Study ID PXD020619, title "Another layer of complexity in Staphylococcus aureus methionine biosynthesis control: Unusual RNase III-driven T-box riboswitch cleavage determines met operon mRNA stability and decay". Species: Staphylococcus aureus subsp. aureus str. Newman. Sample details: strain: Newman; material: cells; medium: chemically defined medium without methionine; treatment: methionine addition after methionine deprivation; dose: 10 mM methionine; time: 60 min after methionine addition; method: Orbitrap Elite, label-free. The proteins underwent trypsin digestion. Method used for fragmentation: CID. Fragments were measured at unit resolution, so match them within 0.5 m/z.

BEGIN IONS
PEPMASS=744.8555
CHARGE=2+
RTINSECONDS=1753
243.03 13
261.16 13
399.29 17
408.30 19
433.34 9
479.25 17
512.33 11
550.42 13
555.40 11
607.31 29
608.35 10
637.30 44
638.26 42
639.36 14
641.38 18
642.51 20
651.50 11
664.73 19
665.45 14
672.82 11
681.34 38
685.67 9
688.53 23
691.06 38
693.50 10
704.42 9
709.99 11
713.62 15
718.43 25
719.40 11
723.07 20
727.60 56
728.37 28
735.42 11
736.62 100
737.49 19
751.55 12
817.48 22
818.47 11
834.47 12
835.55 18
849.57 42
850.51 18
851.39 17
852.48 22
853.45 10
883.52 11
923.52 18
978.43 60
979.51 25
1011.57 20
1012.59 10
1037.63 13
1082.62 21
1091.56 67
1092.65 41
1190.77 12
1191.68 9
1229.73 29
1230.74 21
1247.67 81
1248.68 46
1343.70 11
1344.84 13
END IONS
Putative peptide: STTYNATIGM(+15.99)ATNK
Confidence: fairly high, 90%
Mods: oxidation on M10
Chemical formula: C61H101N17O24S
Intensity explained: 8%
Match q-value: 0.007
From protein: Aspartate transaminase (NWMN_1871, A0A0H3K9C1)
Protein positions: 45-58
Peak assignments: y2+ at 261.16 | y4+ at 433.34 | b5-NH3+ at 550.42 | y6+ at 637.30 | b8-H2O+ or y8-NH3+ at 834.47 | b8+ at 852.48 | b8+ isotope at 853.45